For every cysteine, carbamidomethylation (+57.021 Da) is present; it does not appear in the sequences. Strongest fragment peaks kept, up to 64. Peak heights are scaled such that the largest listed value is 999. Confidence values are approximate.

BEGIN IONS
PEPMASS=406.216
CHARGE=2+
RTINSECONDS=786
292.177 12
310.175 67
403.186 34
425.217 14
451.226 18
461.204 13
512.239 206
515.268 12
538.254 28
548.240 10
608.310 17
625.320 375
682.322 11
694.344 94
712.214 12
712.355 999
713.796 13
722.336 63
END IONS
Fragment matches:
- 310.18: y2
- 512.24: y4
- 625.32: y5
- 712.36: y6
- 694.34: y6-H2O
Sequences that fit:
  VSLSDYK, probability 99%
PTMs: none
Formula: C36H58N8O13
Monoisotopic mass: 810.4123 Da
Explained intensity: 87%
Measured neutral mass: 810.417 Da
Order not fixed by the main ion series: S4-D5, Y6-K7

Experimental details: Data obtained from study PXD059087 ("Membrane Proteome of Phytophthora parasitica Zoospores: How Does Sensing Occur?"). Material from Phytophthora nicotianae was analysed. Peptides were produced with trypsin as the protease. The instrument used was timsTOF Pro.